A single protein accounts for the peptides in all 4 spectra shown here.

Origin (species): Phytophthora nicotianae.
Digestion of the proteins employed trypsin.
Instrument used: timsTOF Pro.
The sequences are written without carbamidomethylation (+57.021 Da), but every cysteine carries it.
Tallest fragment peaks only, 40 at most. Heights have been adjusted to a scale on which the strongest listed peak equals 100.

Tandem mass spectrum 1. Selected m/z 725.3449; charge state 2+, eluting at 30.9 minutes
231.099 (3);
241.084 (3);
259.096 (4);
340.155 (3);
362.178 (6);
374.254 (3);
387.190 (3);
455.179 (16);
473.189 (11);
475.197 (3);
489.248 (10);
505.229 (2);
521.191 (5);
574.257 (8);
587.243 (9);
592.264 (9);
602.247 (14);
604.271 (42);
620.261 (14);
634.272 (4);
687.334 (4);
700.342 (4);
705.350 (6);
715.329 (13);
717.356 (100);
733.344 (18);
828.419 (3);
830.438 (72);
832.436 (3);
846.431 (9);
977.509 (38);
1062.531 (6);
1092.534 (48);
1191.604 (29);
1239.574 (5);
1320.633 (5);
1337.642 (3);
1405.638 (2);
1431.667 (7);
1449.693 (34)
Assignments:
489.248: y4
604.271: y5
717.356: y6
830.438: y7
977.509: y8
1092.534: y9
1191.604: y10
1320.633: y11
259.096: b2
473.189: b4
620.261: b5
733.344: b6
846.431: b7
587.243: y5-NH3
241.084: b2-H2O
340.155: b3-H2O
455.179: b4-H2O
602.247: b5-H2O
715.329: b6-H2O
828.419: b7-H2O
231.099: a2
592.264: a5
705.350: a6
1449.693: parent
Leading candidate: EEVDFIIDEANR (99%)

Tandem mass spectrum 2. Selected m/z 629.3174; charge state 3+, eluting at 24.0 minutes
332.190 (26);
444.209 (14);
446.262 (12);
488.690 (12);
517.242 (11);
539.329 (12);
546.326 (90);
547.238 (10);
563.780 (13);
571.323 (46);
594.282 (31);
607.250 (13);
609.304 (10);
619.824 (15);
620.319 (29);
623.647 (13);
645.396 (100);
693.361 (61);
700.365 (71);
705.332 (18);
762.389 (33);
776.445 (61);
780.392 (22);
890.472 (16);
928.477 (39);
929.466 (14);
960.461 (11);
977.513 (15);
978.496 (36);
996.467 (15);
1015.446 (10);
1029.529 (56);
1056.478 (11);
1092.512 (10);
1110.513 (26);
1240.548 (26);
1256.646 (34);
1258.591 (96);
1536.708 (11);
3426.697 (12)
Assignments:
332.190: y4
546.326: y6
645.396: y7
776.445: y8
890.472: y9
977.513: y10
693.361: b6
780.392: b7
996.467: b9
1110.513: b10
762.389: b7-H2O
1092.512: b10-H2O
623.647: parent-NH3+++
Leading candidate: EHVVEVSESNMVTIAGGK (99%)

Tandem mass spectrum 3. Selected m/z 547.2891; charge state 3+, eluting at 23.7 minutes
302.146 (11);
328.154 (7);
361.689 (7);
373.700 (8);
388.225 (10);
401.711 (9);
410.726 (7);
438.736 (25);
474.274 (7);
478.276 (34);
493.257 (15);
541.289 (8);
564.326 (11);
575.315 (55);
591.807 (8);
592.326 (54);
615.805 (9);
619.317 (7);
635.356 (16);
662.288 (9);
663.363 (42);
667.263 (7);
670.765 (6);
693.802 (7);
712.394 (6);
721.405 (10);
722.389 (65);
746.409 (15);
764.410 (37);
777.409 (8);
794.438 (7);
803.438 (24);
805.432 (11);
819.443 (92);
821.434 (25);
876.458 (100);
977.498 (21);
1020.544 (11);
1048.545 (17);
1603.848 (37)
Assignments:
474.274: y4
575.315: y5
722.389: y6
361.689: y6++
819.443: y7
876.458: y8
438.736: y8++
977.498: y9
1048.545: y10
478.276: b5
592.326: b6
663.363: b7
764.410: b8
821.434: b9
401.711: y7-NH3++
746.409: b8-H2O
373.700: b8-H2O++
564.326: a6
541.289: parent-H2O+++
Leading candidate: AHAVVNATGPFTDAIR (99%)

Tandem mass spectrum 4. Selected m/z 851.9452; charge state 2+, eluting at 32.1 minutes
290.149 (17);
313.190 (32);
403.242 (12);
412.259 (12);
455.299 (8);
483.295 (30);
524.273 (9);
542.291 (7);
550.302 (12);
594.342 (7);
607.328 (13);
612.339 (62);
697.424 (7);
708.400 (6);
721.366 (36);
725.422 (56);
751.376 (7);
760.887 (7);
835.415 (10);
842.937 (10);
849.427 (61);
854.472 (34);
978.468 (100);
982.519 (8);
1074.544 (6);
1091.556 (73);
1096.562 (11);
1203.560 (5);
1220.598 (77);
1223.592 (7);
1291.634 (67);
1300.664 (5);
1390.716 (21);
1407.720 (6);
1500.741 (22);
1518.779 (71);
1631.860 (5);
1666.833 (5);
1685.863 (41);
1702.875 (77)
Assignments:
290.149: y2
550.302: y4
607.328: y5
721.366: y6
849.427: y7
978.468: y8
1091.556: y9
1220.598: y10
1291.634: y11
1390.716: y12
1518.779: y13
1631.860: y14
313.190: b3
412.259: b4
483.295: b5
612.339: b6
725.422: b7
854.472: b8
982.519: b9
1096.562: b10
1300.664: b12
1074.544: y9-NH3
1203.560: y10-NH3
1500.741: y13-H2O
751.376: y13-NH3++
708.400: b7-NH3
455.299: a5
697.424: a7
842.937: parent-H2O++
Leading candidate: ALQVAEIEQNGFLDR (99%)

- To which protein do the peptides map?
  Glycerol-3-phosphate dehydrogenase (AM587_10005591, W2GX94).

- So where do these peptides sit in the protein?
  AHAVVNATGPFTDAIR (281-296), EEVDFIIDEANR (368-379), EHVVEVSESNMVTIAGGK (417-434), ALQVAEIEQNGFLDR (513-527).

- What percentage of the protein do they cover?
  Sequence coverage: 61/615 residues, 10%.